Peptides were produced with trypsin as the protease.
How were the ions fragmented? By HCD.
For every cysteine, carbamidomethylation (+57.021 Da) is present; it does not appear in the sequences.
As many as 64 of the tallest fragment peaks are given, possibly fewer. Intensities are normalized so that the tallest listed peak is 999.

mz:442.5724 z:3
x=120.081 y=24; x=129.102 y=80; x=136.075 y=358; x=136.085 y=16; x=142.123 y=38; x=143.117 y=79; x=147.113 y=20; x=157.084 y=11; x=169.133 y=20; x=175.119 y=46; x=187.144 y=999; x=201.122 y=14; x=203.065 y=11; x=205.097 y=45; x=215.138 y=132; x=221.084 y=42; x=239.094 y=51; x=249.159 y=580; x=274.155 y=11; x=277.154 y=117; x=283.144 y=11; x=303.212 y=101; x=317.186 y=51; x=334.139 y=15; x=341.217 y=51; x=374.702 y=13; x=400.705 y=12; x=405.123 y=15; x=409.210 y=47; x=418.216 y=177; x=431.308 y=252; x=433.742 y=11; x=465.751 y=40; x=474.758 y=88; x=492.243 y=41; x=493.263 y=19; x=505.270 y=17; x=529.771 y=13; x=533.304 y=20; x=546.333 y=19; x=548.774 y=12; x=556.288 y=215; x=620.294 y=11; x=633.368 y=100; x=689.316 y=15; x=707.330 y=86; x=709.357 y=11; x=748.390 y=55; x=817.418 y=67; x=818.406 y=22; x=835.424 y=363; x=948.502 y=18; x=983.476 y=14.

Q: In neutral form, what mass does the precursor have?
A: Take the m/z, subtract 1.00728, multiply what remains by 3, and you get 1324.695 Da.

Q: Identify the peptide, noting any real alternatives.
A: TLYISDSDKRK [99%]

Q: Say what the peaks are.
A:
147.11	y1
303.21	y2
431.31	y3
546.33	y4
633.37	y5
317.19	y5++
748.39	y6
374.70	y6++
835.42	y7
418.22	y7++
948.50	y8
474.76	y8++
556.29	y9++
215.14	b2
129.10	y1-H2O
817.42	y7-H2O
409.21	y7-H2O++
465.75	y8-H2O++
187.14	a2
201.12	int(IS)
203.07	int(SD)
249.16	int(LY-CO)
277.15	int(LY)
405.12	int(SDSD)
136.08	imm Y

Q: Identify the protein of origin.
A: Recombining binding protein suppressor of hairless (RBPJ, Q06330), residues 127 to 137.

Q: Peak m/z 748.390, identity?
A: m/z 748.390 is assigned as y6, that is, the last 6 residues (DSDKRK), charge 1+.